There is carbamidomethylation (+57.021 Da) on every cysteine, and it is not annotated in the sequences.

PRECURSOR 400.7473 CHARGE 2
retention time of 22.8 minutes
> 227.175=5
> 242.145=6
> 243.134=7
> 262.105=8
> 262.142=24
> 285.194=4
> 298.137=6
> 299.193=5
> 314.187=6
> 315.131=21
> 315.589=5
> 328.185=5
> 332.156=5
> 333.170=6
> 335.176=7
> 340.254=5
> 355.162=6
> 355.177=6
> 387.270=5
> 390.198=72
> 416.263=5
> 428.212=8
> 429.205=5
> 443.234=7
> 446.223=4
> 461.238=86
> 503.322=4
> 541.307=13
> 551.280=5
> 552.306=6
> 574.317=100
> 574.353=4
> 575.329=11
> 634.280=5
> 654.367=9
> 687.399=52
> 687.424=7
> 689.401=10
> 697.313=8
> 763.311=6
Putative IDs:
#1 LLLAGADK - 99%
Error: -0.4 ppm | Cleavages seen: 5 of 7 | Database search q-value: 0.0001 | Protein match: Imidazole glycerol phosphate synthase subunit HisF (hisF, Q57AH3) | Protein positions: 93-100 | Protein's organism: Brucella abortus | Measured neutral mass: 799.480 Da
Annotated peaks: 574.317: y(6), 461.238: y(5), 390.198: y(4), 687.399: y(7), 262.142: y(2), 315.131: internal-AGAD, 340.254: b(3), 227.175: b(2)

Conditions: Origin (species): Brucella abortus. Cells lysed with DDM buffer and sonicated; avidin blocking; MpcA-StrepTag affinity purification on MagStrep XT beads; FASP tryptic digestion; LC-MS/MS on a timsTOF Pro. Sample details: material: cell lysate; extract: Strep-tag affinity pull-down of MpcA (MagStrep XT beads). Enzyme: trypsin. The spectra were recorded on timsTOF Pro.